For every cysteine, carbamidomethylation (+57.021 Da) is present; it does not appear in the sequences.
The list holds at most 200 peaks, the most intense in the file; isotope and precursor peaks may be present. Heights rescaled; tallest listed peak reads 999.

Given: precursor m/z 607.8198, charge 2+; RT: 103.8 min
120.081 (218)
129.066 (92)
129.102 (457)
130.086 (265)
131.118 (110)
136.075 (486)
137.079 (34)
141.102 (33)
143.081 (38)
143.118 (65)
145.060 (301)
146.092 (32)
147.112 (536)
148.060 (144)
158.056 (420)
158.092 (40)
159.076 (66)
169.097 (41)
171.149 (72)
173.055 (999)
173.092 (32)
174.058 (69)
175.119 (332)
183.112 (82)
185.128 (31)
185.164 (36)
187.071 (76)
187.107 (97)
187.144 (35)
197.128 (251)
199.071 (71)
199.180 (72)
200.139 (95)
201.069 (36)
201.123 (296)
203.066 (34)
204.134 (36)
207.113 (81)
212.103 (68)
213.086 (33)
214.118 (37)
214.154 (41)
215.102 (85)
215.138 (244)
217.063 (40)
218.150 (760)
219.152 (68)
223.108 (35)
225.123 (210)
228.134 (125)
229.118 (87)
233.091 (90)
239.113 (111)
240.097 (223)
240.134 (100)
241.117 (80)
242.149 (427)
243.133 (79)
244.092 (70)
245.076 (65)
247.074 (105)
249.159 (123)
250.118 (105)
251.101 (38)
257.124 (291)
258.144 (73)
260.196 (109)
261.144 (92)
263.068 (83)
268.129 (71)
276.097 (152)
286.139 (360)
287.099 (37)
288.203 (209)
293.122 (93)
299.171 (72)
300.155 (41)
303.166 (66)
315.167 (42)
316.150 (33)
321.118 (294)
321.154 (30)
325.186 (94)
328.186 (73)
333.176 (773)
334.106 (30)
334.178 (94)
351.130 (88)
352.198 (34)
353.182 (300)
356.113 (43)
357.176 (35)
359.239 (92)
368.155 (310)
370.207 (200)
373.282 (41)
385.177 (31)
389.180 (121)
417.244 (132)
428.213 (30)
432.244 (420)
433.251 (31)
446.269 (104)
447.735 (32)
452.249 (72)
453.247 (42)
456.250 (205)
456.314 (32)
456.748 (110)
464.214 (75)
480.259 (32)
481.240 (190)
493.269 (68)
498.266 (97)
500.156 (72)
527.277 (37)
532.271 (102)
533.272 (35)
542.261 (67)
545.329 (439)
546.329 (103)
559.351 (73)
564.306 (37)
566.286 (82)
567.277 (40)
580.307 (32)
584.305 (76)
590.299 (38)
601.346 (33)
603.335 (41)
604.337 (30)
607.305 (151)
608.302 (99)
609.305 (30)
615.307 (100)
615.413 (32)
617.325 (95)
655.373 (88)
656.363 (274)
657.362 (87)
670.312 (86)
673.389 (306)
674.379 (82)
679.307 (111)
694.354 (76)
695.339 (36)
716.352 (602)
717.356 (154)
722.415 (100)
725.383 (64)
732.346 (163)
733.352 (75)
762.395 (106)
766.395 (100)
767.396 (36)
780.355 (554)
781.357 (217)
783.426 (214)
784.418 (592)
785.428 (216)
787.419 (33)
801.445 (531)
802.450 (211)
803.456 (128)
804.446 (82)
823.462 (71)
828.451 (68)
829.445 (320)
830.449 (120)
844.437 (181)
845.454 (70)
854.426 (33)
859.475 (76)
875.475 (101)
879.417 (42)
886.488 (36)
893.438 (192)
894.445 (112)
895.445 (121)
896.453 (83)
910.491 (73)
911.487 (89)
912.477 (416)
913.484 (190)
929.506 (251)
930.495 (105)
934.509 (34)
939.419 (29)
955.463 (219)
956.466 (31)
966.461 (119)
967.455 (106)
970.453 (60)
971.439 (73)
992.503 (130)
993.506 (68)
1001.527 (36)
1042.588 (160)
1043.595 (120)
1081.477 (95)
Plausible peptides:
* [Carbamyl]-ELQQQLVDAK (99%)
Mods: carbamylation on the N-terminus
Calculated monoisotopic mass: 1213.6303 Da
Error: -4.3 ppm
Cleavages seen: 9 of 9
Taxon: Homo sapiens
Neutral mass: 1213.625 Da
Stretches of unproven order: none
Fragment assignments: y1-H2O+ at 129.102, y1-NH3+ at 130.086, a1+ at 145.060, y1+ at 147.112, internal-DA-CO at 159.076, b1+ at 173.055, b1+ M+1 at 174.058, internal-DA at 187.071, internal-VD-CO at 187.107, y2-H2O+ at 200.139, y2-NH3+ at 201.123, internal-LQ-CO at 214.154, internal-VD at 215.102, y2+ at 218.150, y2+ M+1 at 219.152, internal-LQ at 242.149, internal-QQ at 257.124, a2+ at 258.144, b2-H2O+ at 268.129, b2+ at 286.139, y3-H2O+ at 315.167, y3-NH3+ at 316.150, internal-LVD at 328.186, y3+ at 333.176, y3+ M+1 at 334.178, internal-LQQ at 370.207, y4+ at 432.244, y4+ M+1 at 433.251, y8-H2O++ at 456.250, y8-H2O++ M+1 at 456.748, internal-LQQQ at 498.266, b4+ at 542.261, y5+ at 545.329, y5+ M+1 at 546.329, y6-H2O+ at 655.373, y6-NH3+ at 656.363, y6-NH3+ M+1 at 657.362, b5+ at 670.312, y6+ at 673.389, y7-NH3+ at 784.418, y7-NH3+ M+1 at 785.428, y7+ at 801.445, y7+ M+1 at 802.450, y7+ M+2 at 803.456, y8-H2O+ at 911.487, y8-NH3+ at 912.477, y8-NH3+ M+1 at 913.484, y8+ at 929.506, y9+ at 1042.588, y9+ M+1 at 1043.595

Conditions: The origin of the sample is Homo sapiens. Experimental condition: run type: fraction series; strain: HEK293; material: cells; dose: 250 µg peptide; fraction: 01. Peptides were produced with trypsin as the protease. Fragmentation by HCD.